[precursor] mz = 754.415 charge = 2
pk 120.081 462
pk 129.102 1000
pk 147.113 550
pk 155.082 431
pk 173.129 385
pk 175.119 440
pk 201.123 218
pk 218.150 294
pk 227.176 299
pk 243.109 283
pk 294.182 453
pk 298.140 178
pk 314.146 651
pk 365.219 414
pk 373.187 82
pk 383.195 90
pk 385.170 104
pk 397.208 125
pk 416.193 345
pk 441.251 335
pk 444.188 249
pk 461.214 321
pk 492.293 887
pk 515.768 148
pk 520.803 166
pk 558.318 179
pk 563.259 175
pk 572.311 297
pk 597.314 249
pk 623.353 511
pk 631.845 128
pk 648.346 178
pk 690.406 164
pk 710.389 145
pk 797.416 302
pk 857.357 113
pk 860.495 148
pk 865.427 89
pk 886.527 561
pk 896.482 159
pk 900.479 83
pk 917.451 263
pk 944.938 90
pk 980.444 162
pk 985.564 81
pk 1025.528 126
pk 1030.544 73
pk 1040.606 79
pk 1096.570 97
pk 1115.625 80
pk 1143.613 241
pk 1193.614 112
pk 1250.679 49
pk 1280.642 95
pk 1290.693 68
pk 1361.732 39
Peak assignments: 147.113 [y_1] | 218.150 [y_2] | 365.219 [y_3] | 860.495 [y_8] | 1250.679 [y_11] | 373.187 [b_3] | 648.346 [b_5] | 917.451 [b_8] | 1030.544 [b_9] | 515.768 [b_9(2+)] | 1143.613 [b_10] | 572.311 [b_10(2+)] | 1290.693 [b_11] | 1361.732 [b_12] | 129.102 [y_1-H2O] | 201.123 [y_2-NH3] | 1115.625 [a_10] | 383.195 [PGDL internal] | 120.081 [imm. F]
Assignment: TRDFKPGDLIFAK
Confidence in the match: 0.99
Mods: none; Formula: C70H110N18O19; Monoisotopic mass: 1506.8195 Da; Share of listed intensity explained: 33%; Bonds covered: 8 of 12; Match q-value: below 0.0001; Protein: PC4 and SFRS1-interacting protein (Psip1, Q99JF8); Protein positions: 2-14; Organism: Mus musculus; Precursor neutral mass: 1506.815 Da; Stretches of unproven order: T1-R2, F4-K5, P6-D8

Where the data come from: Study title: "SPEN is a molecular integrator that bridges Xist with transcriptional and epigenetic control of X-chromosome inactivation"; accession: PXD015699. Species of origin: Mus musculus. The sample: material: nuclear extract; extract: GFP-trap immunoprecipitate. The digest was prepared with trypsin. Which instrument and fragmentation? Q Exactive HF-X and HCD.